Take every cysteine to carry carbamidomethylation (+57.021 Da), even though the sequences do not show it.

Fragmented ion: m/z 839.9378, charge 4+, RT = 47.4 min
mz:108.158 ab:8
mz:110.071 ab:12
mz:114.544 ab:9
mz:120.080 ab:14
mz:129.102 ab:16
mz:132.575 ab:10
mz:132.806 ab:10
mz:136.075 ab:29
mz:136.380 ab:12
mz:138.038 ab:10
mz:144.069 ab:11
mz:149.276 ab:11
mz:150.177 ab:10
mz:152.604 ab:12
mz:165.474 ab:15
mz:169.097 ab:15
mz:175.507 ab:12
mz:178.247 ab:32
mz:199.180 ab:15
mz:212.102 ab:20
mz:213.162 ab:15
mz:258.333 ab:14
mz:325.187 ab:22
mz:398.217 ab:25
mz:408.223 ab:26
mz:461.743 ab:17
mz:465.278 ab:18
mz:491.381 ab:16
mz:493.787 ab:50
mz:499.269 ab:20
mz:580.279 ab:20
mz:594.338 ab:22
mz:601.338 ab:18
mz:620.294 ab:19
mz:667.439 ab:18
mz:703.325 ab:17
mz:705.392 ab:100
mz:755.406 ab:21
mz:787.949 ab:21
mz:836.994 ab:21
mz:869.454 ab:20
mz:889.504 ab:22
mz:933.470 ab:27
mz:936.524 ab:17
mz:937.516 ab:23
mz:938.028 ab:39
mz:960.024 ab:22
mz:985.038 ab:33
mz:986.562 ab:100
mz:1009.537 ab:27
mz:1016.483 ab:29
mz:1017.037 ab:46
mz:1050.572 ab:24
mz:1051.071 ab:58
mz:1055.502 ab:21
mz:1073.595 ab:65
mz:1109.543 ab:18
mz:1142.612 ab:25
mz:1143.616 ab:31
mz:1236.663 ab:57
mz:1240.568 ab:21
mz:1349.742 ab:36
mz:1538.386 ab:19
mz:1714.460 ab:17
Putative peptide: FLHTLE[Methyl]NM[Oxidation]GPSPEPNLTVLYSPALPEGFKK - low, 40%
Measured neutral mass: 3355.722 Da
Peak identities: 705.392 [y_6], 986.562 [y_9], 1073.595 [y_10], 1051.071 [y_19^2 13C], 1236.663 [y_11], 493.787 [y_9^2], 1349.742 [y_12], 136.075 [immonium Y], 1016.483 [b_8], 1142.612 [y_21^2], 398.217 [b_3], 1050.572 [y_19^2], 937.516 [y_17^2], 889.504 [y_8], 594.338 [b_5-H2O], 325.187 [internal PNL], 1055.502 [b_9-H2O], 755.406 [b_6], 1240.568 [b_11-NH3], 499.269 [b_4], 869.454 [b_7], 212.102 [internal PN], 620.294 [b_11-H2O^2], 465.278 [internal LHTL], 129.102 [y_1-H2O], 169.097 [internal PA], 120.080 [immonium F], 110.071 [immonium H]

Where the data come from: Source species: Prevotella intermedia ATCC 25611 = DSM 20706. The proteins underwent trypsin digestion. The mass spectrometer used for acquisition was Orbitrap Fusion Lumos.